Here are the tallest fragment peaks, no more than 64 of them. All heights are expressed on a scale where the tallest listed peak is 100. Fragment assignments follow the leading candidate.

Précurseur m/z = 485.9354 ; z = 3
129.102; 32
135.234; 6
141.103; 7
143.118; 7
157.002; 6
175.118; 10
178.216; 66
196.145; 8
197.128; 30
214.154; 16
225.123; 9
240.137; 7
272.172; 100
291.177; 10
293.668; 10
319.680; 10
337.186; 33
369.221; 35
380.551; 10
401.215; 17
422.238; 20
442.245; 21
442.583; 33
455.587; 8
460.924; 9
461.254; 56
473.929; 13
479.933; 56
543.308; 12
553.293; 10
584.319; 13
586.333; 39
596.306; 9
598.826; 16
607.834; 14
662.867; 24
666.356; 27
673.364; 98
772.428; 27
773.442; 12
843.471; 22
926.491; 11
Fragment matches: y1 +R (175.118), y2 +P (272.172), y3 +E (401.215), y5 +GK (586.333), y5++ (293.668), y6 +S (673.364), y6++ (337.186), y7 +V (772.428), y8 +A (843.471), y8++ (422.238), y9++ +K(+114.04) (543.308), y10++ +E (607.834), y10-H2O++ (598.826), b2-NH3 (225.123), b4-NH3 (596.306), b5-H2O (666.356), a2 (214.154), prec-H2O+++ (479.933)
Potential peptides:
1. QLEK(+114.04)AVSGKEPR (confidence 99%)
Modifications: a diglycine remnant of ubiquitin on K4; Theoretical neutral mass: 1454.7841 Da; Mass error: +0.2 ppm; Bonds covered: 9 of 11; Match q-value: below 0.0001; Protein: 26S proteasome non-ATPase regulatory subunit 3 (PSMD3, O43242); Protein positions: 81-92; Observed mass: 1454.784 Da; Order taken from the database: Q1-L2, G8-K9

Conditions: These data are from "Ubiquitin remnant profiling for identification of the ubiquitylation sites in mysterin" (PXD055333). The sample comes from Homo sapiens. Experimental condition: strain: HEK293T; material: cells; genotype: mysterin RING finger mutant (H4014N) overexpression; extract: K-ε-GG ubiquitin remnant peptide enrichment. The protease here was trypsin. Tandem mass spectra were obtained on Orbitrap Fusion Lumos by means of HCD fragmentation.